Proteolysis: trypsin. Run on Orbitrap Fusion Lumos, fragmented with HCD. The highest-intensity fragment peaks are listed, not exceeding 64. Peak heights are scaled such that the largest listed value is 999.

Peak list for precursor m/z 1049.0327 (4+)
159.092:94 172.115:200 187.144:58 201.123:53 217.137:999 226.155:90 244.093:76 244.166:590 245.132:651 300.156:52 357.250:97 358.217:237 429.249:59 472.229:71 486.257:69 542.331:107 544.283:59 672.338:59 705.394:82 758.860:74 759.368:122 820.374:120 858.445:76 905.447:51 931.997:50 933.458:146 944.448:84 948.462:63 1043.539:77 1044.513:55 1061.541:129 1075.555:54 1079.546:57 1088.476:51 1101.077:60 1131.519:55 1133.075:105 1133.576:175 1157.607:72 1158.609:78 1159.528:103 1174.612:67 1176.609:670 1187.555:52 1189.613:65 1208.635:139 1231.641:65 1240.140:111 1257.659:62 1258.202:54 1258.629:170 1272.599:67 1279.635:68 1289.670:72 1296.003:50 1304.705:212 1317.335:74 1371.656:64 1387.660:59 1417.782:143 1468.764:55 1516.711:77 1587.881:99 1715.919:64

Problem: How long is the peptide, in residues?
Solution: 36 residues long.

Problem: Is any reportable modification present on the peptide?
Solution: Yes, oxidation on M21 and carbamidomethylation on C29.

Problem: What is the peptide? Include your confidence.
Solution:
1. MLLADQGQSWKEEVVTIDTWM[Oxidation]QGLLKPTC[Carbamidomethyl]LYGQLPK [0.99]

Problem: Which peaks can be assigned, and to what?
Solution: Imm-W at 159.092, int. VT at 201.123, a2 at 217.137, y2-18 at 226.155, int. DQ at 244.093, y2 at 244.166, b2 at 245.132, int. LAD at 300.156, y3 at 357.250, b3 at 358.217, b4 at 429.249, int. KEEV at 486.257, y5 at 542.331, b5 at 544.283, b6 at 672.338, y6 at 705.394, b13^2 at 758.860, b13^2 iso1 at 759.368, y16^2 at 931.997, b9 at 944.448, parent-18^4 at 1044.513, y9-18 at 1061.541, y18^2 at 1075.555, y9 at 1079.546, y19-64^2 at 1101.077, y19^2 at 1133.075, y19^2 iso1 at 1133.576, y10-18 at 1158.609, y30^3 at 1174.612, y10 at 1176.609, y20^2 at 1189.613, y21-17^2 at 1231.641, y21^2 at 1240.140, b11 at 1258.629, b33^3 at 1279.635, y22^2 at 1289.670, y11 at 1304.705, b34^3 at 1317.335, b12 at 1387.660, y12 at 1417.782, b13 at 1516.711, y14 at 1587.881

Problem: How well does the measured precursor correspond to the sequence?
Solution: Calculation gives m/z 1049.0335, hence an error of -0.7 ppm.

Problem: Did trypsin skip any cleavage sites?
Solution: Yes: after K11 (1 in all).

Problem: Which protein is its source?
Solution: Glutathione S-transferase P 2 (Gstp2, P46425), residues 20 to 55; the same sequence is also encoded elsewhere (other genes: 1).